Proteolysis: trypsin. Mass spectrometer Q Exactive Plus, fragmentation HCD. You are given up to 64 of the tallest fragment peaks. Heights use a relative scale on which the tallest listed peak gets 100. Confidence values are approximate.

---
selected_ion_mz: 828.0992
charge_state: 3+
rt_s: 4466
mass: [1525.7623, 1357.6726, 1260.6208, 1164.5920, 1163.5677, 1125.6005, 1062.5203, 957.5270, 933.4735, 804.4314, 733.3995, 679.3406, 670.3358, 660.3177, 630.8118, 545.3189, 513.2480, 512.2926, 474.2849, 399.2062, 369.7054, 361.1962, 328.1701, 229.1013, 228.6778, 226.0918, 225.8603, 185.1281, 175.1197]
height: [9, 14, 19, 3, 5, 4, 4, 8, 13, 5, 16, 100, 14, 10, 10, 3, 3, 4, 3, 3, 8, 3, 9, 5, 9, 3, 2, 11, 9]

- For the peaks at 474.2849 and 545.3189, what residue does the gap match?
  Gap 71.0340: alanine (A), residue mass 71.0371.

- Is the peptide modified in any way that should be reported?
  Nope.

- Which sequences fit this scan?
  LALPMVANFPAPPTEEASTAIWR
Confidence: secure
Competing matches: nothing close

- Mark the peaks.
  y12++	679.3406
y11	1260.6208
y6	733.3995
y12	1357.6726
y12-H2O++	670.3358
y8	933.4735
b2	185.1281
int(PMVANF)	660.3177
y11++	630.8118
y1	175.1197
int(PMV)	328.1701
y14	1525.7623
b9	957.5270
int(PM)	229.1013
y7	804.4314
y10	1163.5677
y9	1062.5203
b11	1125.6005
int(PMVAN)	513.2480
int(PMVA)	399.2062
y4	545.3189
y2	361.1962
y3	474.2849

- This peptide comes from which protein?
  Soluble lytic murein transglycosylase SdpA (sdpA, A0A0H3C7P1), residues 283 to 305.